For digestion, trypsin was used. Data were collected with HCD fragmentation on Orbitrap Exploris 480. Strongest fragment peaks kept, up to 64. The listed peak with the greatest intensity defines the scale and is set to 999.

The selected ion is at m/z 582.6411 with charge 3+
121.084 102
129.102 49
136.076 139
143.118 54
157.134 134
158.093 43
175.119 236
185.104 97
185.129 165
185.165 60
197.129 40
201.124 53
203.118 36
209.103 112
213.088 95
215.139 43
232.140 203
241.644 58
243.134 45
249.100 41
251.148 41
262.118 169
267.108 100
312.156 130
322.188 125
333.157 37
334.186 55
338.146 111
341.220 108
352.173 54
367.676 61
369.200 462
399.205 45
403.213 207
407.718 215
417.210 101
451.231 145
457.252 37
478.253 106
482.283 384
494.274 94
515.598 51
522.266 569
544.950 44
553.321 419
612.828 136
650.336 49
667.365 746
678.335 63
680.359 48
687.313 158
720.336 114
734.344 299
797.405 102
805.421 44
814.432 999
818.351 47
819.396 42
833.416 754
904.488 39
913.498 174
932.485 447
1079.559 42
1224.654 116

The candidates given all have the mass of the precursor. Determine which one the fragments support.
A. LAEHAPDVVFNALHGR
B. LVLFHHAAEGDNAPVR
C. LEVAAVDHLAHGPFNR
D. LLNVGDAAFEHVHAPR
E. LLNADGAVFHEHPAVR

Final answer: A, LAEHAPDVVFNALHGR.

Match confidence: secure, 99%
Marked peaks: y7+ (814.432) | b8+ (833.416) | y6+ (667.365) | b5+ (522.266) | y3+ (369.200) | b9+ (932.485) | y5+ (553.321) | y4+ (482.283) | b7+ (734.344) | y1+ (175.119) | y7++ (407.718) | y2+ (232.140) | y8+ (913.498) | internal FN (262.118) | b2+ (185.129) | b4+ (451.231) | y11++ (612.828) | a2+ (157.134) | internal PDV (312.156) | internal ALH (322.188) | y11+ (1224.654) | internal HA (209.103) | internal AEH (338.146) | y13+++ (478.253) | y7-NH3+ (797.405) | b8++ (417.210) | internal EH (267.108) | y3++ (185.104) | internal PD (213.088) | a5+ (494.274) | b7++ (367.676) | y4++ (241.644) | y6++ (334.186) | y3-NH3+ (352.173) | y6-NH3+ (650.336) | b13-H2O++ (680.359) | y7-NH3++ (399.205) | y15+++ (544.950) | a8+ (805.421) | y1-NH3+ (158.093) | b10+ (1079.559) | internal EH-H2O (249.100) | internal LH (251.148) | a9+ (904.488) | y8++ (457.252) | internal FNA (333.157)